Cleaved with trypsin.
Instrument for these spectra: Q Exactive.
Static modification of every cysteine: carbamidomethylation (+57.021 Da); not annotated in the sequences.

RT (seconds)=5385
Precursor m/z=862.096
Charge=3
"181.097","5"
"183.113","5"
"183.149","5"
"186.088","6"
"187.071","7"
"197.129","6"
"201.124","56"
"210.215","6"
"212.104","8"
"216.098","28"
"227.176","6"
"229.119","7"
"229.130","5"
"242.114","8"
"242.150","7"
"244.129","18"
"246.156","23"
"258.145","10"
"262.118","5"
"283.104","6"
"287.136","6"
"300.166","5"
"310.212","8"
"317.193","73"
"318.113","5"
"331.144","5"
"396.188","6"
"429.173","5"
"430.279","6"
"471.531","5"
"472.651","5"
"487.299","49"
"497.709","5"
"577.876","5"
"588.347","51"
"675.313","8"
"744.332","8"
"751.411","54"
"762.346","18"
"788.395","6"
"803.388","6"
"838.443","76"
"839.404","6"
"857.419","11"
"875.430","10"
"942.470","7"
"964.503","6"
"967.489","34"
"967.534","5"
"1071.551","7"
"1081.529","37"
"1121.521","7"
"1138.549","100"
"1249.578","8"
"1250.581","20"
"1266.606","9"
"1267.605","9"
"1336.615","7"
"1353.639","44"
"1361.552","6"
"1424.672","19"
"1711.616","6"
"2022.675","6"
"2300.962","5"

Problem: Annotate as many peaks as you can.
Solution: 246.156 is y2 +AR; 317.193 is y3 +A; 430.279 is y4 +I; 487.299 is y5 +G; 588.347 is y6 +T; 751.411 is y7 +Y; 838.443 is y8 +S; 967.489 is y9 +E; 1081.529 is y10 +N; 1138.549 is y11 +G; 1266.606 is y12 +Q; 1353.639 is y13 +S; 1424.672 is y14 +A; 201.124 is b2 +TV; 258.145 is b3 +G; 762.346 is b8; 875.430 is b9 +L; 229.130 is y2-NH3; 300.166 is y3-NH3; 1121.521 is y11-NH3; 1249.578 is y12-NH3; 1336.615 is y13-NH3; 183.113 is b2-H2O; 744.332 is b8-H2O; 857.419 is b9-H2O; 1071.551 is b11-H2O; 186.088 is int(QG); 216.098 is int(SQ); 227.176 is int(LL); 242.150 is int(QL); 244.129 is int(VGS); 287.136 is int(ASQ); 331.144 is int(MAQ); 429.173 is int(QGNE); 1267.605 is y12 isotope

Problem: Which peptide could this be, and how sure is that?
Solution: TVGSSMAQLLTAASQGNESYTGIAAR
Conf.: 0.99
Competing matches: none

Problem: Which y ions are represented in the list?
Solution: y2, y3, y4, y5, y6, y7, y8, y9, y10, y11, y12, y13 and y14.

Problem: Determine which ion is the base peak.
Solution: The signal at m/z 1138.549 is annotated y11: the last 11 residues (GNESYTGIAAR), charge 1+.

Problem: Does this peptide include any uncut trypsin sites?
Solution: It has none.

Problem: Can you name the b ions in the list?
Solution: b2, b3, b8 and b9.